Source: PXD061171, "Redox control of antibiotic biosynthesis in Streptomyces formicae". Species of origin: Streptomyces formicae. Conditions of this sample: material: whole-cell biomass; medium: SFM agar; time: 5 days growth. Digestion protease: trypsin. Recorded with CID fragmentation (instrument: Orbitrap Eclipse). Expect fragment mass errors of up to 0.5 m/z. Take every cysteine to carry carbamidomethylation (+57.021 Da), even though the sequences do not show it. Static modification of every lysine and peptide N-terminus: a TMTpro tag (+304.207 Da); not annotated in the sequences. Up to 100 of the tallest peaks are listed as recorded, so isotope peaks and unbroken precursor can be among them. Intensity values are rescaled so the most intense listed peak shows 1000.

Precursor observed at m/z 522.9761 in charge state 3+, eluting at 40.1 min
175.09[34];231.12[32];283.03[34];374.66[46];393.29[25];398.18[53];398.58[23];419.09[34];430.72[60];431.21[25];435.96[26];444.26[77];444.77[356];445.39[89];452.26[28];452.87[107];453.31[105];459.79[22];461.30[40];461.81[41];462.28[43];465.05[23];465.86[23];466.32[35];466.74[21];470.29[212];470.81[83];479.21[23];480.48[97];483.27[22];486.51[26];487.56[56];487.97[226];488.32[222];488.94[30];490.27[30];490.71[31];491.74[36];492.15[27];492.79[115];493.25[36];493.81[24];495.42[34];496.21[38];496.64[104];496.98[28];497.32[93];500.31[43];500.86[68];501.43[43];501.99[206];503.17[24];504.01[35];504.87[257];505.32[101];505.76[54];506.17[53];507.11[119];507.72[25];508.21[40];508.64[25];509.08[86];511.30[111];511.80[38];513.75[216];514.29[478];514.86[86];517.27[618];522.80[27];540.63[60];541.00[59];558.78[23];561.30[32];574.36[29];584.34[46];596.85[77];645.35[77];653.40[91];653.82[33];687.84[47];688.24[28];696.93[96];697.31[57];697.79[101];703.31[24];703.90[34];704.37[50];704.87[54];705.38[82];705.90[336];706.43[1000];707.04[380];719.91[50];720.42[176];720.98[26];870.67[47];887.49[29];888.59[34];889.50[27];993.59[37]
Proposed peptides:
1. RLPGGHAQALSR (prob. 98%)
Mods: only the fixed ones | Calculated mass: 1565.9075 Da | Precursor error: -0.7 ppm | Explained intensity: 15% | Protein: Protein TolB (KY5_5698, A0A291QGS9) | Protein positions: 283-294 | Residues whose order the peaks leave open: L2-H6, A7-S11
Peaks accounted for: 517.27 parent-H2O+++; 488.32 b7-H2O++ or y10-H2O++; 452.87 b6-H2O++; 696.93 b11++; 497.32 y10++ or b7++; 653.40 b10++ or b3-H2O; 645.35 y6; 461.30 b1; 175.09 y1